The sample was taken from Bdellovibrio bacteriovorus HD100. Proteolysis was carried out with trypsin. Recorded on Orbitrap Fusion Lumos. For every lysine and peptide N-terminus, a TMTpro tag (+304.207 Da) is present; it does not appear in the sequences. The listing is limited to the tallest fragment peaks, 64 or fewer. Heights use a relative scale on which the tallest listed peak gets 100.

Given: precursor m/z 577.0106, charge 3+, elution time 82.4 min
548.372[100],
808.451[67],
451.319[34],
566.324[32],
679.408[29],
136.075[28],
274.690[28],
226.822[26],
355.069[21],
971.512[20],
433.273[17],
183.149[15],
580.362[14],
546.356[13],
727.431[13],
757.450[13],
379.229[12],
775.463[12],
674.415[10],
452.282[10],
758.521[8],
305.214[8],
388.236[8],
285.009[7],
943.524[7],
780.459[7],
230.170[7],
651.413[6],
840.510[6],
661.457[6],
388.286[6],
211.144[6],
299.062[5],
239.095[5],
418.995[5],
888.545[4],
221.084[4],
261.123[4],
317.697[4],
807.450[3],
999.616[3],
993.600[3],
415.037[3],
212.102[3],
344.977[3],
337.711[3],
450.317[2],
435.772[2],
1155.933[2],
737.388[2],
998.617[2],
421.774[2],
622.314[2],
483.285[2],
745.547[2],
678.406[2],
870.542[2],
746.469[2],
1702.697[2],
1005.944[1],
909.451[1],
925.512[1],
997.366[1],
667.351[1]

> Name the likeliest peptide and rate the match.
FNLEYPLPK 99%

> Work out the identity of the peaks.
136.08 imm(Y), 183.15 int PL-CO, 211.14 int PL, 261.12 int YP, 274.69 y2^2, 305.21 intact tag, 451.32 y1, 452.28 b1, 548.37 y2, 566.32 b2, 651.41 a3, 661.46 y3, 679.41 b3, 780.46 a4, 808.45 b4, 943.52 a5, 971.51 b5

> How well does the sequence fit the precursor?
Theoretical m/z 577.0109; mass error -0.4 ppm.